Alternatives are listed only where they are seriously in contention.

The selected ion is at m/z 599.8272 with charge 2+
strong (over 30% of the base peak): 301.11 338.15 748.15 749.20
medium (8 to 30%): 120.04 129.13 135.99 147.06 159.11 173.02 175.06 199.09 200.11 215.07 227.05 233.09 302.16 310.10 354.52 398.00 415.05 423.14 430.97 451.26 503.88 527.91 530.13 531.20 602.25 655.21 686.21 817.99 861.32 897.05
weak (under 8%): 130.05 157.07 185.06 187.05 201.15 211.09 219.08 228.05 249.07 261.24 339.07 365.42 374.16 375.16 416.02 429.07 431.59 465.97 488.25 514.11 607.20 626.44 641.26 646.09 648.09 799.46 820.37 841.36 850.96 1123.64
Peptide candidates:
  [Gln->pyro-Glu]-QLLLFADNPGK, 99%
Modifications: cyclisation to pyroglutamate on the N-terminus; Precursor error: +0.4 ppm; Matched intensity: 48%; Protein: RE65257p (kin17, Q8SXR2); Residues whose order the peaks leave open: Q1-L3, F5-A6, P9-G10
Ions assigned: imm. F (120.04), y1 (147.06), y2-NH3 (187.05), y3 (301.11), a3 (310.10), b3 (338.15), y4 (415.05), y4 13C (416.02), a4 (423.14), b4 (451.26), y5 (530.13), a6 (641.26), y7 (748.15), y7 13C (749.20), y8 (861.32)

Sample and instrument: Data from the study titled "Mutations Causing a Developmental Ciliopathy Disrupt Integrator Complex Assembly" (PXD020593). Species listed for the study: Drosophila melanogaster and Homo sapiens. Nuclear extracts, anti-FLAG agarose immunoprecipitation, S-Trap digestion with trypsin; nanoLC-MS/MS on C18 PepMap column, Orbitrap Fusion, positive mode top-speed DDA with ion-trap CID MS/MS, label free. Peptides were produced with trypsin as the protease. Acquired on Orbitrap Fusion. Fragment m/z values are accurate only to about 0.5.